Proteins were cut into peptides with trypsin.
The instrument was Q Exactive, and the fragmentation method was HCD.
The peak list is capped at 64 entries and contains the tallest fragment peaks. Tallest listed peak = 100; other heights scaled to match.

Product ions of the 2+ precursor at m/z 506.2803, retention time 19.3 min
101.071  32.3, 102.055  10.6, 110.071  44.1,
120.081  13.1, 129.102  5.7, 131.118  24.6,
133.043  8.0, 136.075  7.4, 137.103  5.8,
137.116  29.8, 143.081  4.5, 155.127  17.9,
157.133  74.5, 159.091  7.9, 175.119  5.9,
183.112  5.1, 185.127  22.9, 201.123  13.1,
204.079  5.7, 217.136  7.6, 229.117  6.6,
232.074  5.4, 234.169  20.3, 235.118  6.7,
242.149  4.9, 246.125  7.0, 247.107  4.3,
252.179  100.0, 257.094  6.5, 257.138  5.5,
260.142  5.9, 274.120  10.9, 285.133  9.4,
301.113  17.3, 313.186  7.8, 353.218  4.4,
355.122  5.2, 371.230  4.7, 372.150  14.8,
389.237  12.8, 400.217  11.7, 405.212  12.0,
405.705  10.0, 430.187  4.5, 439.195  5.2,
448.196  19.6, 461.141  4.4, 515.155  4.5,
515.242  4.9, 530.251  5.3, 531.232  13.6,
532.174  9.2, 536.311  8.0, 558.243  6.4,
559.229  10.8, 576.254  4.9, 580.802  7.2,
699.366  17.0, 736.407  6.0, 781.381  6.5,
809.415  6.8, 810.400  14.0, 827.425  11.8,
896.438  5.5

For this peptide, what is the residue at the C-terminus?
Lysine, symbol K.

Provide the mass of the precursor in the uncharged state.
Subtract 1.00728 from the m/z and multiply the result by 2: 1010.546 Da.

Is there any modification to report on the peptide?
Yes. The peptide carries the following: a heavy SILAC label on K8.

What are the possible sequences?
ALQYFHPK(+8), 99%

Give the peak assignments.
252.18 y2 | 157.13 a2 | 110.07 imm H | 101.07 imm Q | 137.12 y1-18 | 185.13 b2 | 234.17 y2-18 | 448.20 internal-YFH | 155.13 y1 | 699.37 y5 | 810.40 y6-17 | 120.08 imm F | 389.24 y3 | 405.21 internal-LQY | 827.43 y6 | 405.71 y6-17(2+) | 285.13 internal-FH | 313.19 b3 | 136.08 imm Y | 235.12 internal-HP | 260.14 y4-17(2+) | 257.14 internal-FH-28 | 439.20 internal-QYF | 242.15 internal-LQ | 576.25 internal-QYFH | 371.23 y3-18

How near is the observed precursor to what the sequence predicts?
The error is +3.1 ppm, given a calculated m/z of 506.2787.